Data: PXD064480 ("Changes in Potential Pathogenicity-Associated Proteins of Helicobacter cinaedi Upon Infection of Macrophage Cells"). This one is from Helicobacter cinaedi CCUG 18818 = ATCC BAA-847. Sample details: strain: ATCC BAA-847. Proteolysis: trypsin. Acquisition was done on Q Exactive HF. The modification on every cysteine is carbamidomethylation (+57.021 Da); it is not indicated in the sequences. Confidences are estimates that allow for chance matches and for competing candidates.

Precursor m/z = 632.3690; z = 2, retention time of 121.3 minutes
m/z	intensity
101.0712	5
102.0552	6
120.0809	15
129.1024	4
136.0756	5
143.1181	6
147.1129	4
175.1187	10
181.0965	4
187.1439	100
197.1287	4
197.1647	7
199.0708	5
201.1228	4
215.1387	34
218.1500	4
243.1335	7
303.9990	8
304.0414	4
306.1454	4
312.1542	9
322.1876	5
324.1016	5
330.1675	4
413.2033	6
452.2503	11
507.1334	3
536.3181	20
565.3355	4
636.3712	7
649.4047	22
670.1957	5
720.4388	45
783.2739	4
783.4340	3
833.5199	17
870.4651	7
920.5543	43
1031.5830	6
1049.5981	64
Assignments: {"175.1187": "y1 +R", "322.1876": "y2 +F", "536.3181": "y4 +TL", "649.4047": "y5 +L", "720.4388": "y6 +A", "833.5199": "y7 +L", "920.5543": "y8 +S", "1049.5981": "y9 +E", "215.1387": "b2 +TL", "1031.5830": "y9-H2O", "197.1287": "b2-H2O", "413.2033": "b4-H2O", "187.1439": "a2", "201.1228": "int(SL)", "243.1335": "int(LE)", "312.1542": "int(LES-H2O)", "330.1675": "int(LES)", "102.0552": "imm(E)", "120.0809": "imm(F)"}
Best hit: TLESLALTLFR (confidence 0.99)
Modified residues: none
Calculated mass: 1262.7234 Da
Precursor mass error: +0.0 ppm
Explained intensity: 80%
Backbone bonds with an ion: 8 of 10
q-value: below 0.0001